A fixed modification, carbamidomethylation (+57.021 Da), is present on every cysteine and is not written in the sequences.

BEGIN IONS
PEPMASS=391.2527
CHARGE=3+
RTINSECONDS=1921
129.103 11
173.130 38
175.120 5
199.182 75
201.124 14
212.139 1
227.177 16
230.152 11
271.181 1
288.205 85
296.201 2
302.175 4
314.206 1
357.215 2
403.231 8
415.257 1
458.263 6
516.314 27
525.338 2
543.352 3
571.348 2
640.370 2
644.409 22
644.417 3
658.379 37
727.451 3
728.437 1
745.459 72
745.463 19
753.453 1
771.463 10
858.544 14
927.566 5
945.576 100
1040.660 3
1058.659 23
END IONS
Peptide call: LISITKLDIR
Posterior probability: 99%
Also possible: none
Molecular formula: C53H98N14O15
Theoretical neutral mass: 1170.7336 Da
Error: +2.3 ppm
Matched intensity: 86%
Organism: Cucumis melo
Measured neutral mass: 1170.736 Da
Order not shown by the fragments: none
Annotated peaks: {"int. IS-CO": 173.130, "y1+": 175.120, "a2+": 199.182, "int. IS": 201.124, "int. TK-H2O": 212.139, "b2+": 227.177, "int. TK": 230.152, "y2-NH3+": 271.181, "y2+": 288.205, "b3-H2O+": 296.201, "int. SIT": 302.175, "b3+": 314.206, "int. KLD": 357.215, "y3+": 403.231, "int. ISIT": 415.257, "int. TKLD": 458.263, "y4+": 516.314, "y5+": 644.409, "y6-H2O+": 727.451, "y6-NH3+": 728.437, "y6+": 745.459, "y7+": 858.544, "y8-H2O+": 927.566, "y8+": 945.576, "y9-H2O+": 1040.660, "y9+": 1058.659}

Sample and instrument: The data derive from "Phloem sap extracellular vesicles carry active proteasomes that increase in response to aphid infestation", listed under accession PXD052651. Sample source (organism): Cucumis melo var. momordica. Experimental condition: material: phloem sap extracellular vesicles. Enzyme: trypsin. MS/MS acquired on TripleTOF 5600.